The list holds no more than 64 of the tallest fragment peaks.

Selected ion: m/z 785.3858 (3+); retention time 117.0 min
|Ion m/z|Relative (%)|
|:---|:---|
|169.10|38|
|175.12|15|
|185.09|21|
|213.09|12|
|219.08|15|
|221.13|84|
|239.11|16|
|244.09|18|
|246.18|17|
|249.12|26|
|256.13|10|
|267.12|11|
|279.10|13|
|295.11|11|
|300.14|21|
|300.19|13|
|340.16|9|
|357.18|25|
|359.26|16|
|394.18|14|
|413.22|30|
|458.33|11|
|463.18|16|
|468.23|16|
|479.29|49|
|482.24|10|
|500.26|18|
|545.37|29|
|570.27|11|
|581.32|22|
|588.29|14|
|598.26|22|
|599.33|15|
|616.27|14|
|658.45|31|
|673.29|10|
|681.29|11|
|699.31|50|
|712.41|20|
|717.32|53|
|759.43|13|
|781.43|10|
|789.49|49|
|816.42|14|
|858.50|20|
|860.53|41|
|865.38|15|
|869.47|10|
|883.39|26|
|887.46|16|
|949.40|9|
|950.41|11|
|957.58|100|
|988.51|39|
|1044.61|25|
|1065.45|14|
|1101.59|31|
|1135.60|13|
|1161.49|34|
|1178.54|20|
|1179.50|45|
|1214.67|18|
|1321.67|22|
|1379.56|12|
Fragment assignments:
246.18: y2
359.26: y3
458.33: y4
545.37: y5
658.45: y6
789.49: y7
860.53: y8
957.58: y9
479.29: y9 2+
1044.61: y10
616.27: b5
717.32: b6
1179.50: b10
213.09: b2-H2O
598.26: b5-H2O
699.31: b6-H2O
883.39: b8-H2O
1161.49: b10-H2O
1379.56: b12-H2O
169.10: int(PA)
185.09: int(PS)
219.08: int(MS)
239.11: int(TH)
256.13: int(SPA)
279.10: int(YD)
300.14: int(PAM)
300.19: int(LSV)
340.16: int(THT)
413.22: int(PAML)
463.18: int(PSYD)
500.26: int(PAMLS)
Peptide matches:
1. ETFTHTPSYDMSPAMLSVLVK [0.99]
PTMs: none
Formula: C105H164N24O33S2
Explained intensity: 58%
Cleavages seen: 12 of 20
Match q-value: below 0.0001
Order taken from the database: E1-H5, P7-D10, V20-K21
Apparently also in the isolation window: TFGENYVQELLEK (2+), giving b2 249.12, y6 759.43, y7 858.50, y9 1135.60, y11 1321.67

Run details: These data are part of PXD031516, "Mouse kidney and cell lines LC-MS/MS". In terms of species, the sample is from Mus musculus. Experimental condition: genotype: wild type. Enzyme used for proteolysis: trypsin. Fragmentation by HCD.